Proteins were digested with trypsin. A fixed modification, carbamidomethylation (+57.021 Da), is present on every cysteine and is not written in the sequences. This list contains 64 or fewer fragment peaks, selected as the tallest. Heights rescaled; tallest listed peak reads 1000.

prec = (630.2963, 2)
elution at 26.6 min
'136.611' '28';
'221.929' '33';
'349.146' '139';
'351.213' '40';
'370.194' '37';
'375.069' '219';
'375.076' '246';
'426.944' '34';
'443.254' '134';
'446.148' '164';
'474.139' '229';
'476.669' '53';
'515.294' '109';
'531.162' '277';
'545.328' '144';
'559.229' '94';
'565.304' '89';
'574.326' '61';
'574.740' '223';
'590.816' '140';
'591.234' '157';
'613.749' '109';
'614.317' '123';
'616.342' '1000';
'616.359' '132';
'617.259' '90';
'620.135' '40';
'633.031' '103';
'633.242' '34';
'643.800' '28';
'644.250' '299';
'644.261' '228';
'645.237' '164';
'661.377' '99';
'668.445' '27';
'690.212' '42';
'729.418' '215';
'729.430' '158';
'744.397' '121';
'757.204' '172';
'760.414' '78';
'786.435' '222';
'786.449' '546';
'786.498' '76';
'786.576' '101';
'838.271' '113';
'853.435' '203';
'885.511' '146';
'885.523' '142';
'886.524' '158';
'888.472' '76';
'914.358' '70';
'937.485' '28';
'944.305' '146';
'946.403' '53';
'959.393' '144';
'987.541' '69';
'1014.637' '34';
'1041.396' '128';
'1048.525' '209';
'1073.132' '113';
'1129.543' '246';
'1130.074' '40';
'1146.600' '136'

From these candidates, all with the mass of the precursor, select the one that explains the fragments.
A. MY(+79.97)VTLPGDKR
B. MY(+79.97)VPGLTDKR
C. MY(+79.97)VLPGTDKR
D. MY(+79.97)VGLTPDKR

D, MY(+79.97)VGLTPDKR. Matched b and y ions stand at 5 for A, 5 for B, 5 for C and 10 for D.

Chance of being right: 0.99
Peak annotations: y5 at 616.342, y7 at 786.449, b5 at 644.250, b4 at 531.162, b2 at 375.076, b3 at 474.139, a3 at 446.148, y6 at 729.430, y8 at 885.511, y8(2+) at 443.254, y4 at 515.294